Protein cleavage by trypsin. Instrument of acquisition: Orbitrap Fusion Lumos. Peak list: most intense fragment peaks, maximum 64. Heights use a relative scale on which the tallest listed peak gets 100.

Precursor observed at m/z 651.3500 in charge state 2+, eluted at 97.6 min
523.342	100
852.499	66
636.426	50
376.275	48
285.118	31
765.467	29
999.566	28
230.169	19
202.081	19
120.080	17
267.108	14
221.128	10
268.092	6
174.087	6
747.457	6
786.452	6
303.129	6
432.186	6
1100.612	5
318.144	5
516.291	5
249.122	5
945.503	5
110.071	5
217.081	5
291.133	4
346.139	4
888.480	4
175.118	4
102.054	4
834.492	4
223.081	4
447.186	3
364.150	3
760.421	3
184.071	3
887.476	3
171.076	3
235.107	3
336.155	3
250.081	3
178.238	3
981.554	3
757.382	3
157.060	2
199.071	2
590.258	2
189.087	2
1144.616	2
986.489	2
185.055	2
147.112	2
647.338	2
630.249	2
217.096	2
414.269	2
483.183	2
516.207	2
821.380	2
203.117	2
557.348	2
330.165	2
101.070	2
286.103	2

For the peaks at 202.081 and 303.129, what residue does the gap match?
Gap 101.048: threonine (T), residue mass 101.048.

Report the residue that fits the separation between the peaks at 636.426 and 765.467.
Difference 129.041, in line with glutamate (E) (residue mass 129.043).

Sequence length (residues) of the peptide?
It contains 9 residues.

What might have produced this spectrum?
{"NSTFSEIFK(tmt)": "confident"}

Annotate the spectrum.
102.054 is imm E | 120.080 is imm F | 171.076 is ST-H2O internal | 174.087 is a2 | 184.071 is b2-H2O | 185.055 is b2-NH3 | 189.087 is ST internal | 199.071 is SE-H2O internal | 202.081 is b2 | 217.081 is SE internal | 217.096 is FS-H2O internal | 221.128 is TF-CO internal | 230.169 is intact tag | 235.107 is FS internal | 249.122 is TF internal | 285.118 is b3-H2O | 286.103 is b3-NH3 | 303.129 is b3 | 318.144 is STF-H2O internal | 330.165 is SEI internal | 336.155 is STF internal | 346.139 is FSE-H2O internal | 364.150 is FSE internal | 376.275 is y1 | 432.186 is b4-H2O | 523.342 is y2 | 636.426 is y3 | 747.457 is y4-H2O | 765.467 is y4 | 834.492 is y5-H2O | 852.499 is y5 | 981.554 is y6-H2O | 999.566 is y6 | 1100.612 is y7

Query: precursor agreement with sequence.
The error is -0.9 ppm, given a calculated m/z of 651.3506.

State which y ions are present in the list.
y1, y2, y3, y4, y5, y6 and y7.

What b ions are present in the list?
b2 and b3.